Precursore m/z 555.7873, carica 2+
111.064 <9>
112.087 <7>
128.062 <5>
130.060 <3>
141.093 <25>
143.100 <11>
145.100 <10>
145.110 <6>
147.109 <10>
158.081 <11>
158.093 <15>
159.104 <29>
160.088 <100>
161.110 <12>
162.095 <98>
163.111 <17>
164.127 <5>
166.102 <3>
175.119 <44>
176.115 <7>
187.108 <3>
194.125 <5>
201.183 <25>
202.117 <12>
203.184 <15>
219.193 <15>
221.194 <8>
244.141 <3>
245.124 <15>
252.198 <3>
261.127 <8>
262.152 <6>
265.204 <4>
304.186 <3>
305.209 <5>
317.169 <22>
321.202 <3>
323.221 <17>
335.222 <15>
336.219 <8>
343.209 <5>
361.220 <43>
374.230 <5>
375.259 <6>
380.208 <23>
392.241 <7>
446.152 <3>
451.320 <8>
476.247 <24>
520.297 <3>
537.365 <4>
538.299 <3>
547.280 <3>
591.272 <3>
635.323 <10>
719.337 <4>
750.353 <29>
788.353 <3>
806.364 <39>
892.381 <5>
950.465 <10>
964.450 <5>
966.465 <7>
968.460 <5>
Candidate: (+304.21)-SQDDVSR (prob. 0.99)
Intensity explained: 25% | Bonds covered: 6 of 6 | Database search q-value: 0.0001 | Measured neutral mass: 1109.560 Da | Stretches of unproven order: none
Labelled peaks:
ion	m/z
y(1)+	175.119
y(2)+	262.152
y(3)+	361.220
y(4)+	476.247
y(5)+	591.272
y(6)+	719.337
b(1)+	392.241
b(2)+	520.297
b(3)+	635.323
b(4)+	750.353
y(1)-NH3+	158.093
y(2)-H2O+	244.141
y(2)-NH3+	245.124
y(3)-H2O+	343.209
prec-NH3++	547.280
immonium R-NH3	112.087

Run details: Organism of origin: Homo sapiens. Recorded for this sample: material: uterosacral ligament connective tissue. Protease: trypsin. Recorded on Q Exactive.